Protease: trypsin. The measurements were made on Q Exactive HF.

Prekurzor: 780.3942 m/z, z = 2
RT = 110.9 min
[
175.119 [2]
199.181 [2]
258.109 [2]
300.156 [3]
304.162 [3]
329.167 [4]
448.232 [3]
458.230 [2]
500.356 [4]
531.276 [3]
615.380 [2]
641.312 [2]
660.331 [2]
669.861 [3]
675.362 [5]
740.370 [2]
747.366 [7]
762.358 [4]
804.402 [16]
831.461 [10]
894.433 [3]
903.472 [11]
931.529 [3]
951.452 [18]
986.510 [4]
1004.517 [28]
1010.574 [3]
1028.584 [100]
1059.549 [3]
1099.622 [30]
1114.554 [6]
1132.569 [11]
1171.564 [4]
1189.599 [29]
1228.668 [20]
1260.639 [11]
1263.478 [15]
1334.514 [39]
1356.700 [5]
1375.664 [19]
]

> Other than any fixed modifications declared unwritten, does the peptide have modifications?
No, nothing to report.

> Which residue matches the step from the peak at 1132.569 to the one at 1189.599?
A difference of 57.030 is observed; it matches glycine (G), residue mass 57.021.

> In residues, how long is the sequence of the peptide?
It contains 14 residues.

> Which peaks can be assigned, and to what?
ion	m/z
y1	175.12
y3	448.23
y5	675.36
y6	804.40
y7	903.47
y8	1004.52
y9	1132.57
y10	1189.60
y11	1260.64
y12	1375.66
b3	300.16
y8-18	986.51
int(QTVE)	458.23

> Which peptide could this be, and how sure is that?
AIDAGQTVEQVWSR 99%

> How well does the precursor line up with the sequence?
The deviation from the calculated m/z of 780.3943 is -0.1 ppm.

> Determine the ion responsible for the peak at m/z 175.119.
m/z 175.119 is due to y1, that is, the last residue (R), charge 1+.

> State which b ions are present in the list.
b3.

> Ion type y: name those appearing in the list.
y1, y3, y5, y6, y7, y8, y9, y10, y11 and y12.